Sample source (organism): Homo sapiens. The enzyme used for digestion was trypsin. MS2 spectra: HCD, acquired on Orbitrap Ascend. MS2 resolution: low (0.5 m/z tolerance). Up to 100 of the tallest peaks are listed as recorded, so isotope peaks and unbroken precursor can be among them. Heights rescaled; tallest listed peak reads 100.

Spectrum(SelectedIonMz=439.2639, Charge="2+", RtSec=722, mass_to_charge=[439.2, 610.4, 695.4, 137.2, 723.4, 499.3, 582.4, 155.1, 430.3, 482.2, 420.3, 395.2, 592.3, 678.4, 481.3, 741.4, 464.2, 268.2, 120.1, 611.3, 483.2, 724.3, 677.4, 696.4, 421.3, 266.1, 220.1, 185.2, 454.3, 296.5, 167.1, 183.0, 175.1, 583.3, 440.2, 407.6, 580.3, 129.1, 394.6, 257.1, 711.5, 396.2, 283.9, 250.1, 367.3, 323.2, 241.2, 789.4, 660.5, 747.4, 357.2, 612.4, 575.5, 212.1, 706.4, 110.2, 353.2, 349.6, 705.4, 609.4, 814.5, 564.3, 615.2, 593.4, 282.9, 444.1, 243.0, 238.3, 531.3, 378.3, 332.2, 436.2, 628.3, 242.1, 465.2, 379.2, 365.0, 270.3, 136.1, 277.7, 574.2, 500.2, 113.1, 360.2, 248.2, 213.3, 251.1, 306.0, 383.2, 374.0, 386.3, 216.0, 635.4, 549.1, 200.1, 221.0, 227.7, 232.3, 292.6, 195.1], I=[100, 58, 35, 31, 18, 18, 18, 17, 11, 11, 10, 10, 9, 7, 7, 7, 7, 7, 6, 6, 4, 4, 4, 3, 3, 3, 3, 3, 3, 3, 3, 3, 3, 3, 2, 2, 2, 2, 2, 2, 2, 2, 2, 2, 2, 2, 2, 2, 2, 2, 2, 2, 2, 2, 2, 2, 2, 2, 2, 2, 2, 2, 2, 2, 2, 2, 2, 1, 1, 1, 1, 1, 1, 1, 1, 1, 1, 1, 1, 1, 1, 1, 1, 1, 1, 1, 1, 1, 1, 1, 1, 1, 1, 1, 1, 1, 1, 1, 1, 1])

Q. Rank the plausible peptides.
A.
#1 R(+10)VESQLK(+8) (almost certain, 99%)

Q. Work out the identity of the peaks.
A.
ion	m/z
y(1)-H2O	137.2
y(1)	155.1
a(2)	238.3
b(2)-H2O	248.2
b(2)	266.1
y(2)	268.2
a(3)	367.3
b(3)	395.2
precursor-H2O++	430.3
b(4)-H2O	464.2
b(4)	482.2
b(5)-H2O	592.3
b(5)-H2O iso1	593.4
b(5)	610.4
b(5) iso1	611.3
b(6)-H2O	705.4
b(6)-NH3	706.4
y(6)	711.5
b(6)	723.4
b(6) iso1	724.3

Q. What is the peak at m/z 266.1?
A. Ion: b(2). m/z: 266.1. Corresponds to the first 2 residues (RV), charge 1+.

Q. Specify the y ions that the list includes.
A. y1, y2 and y6.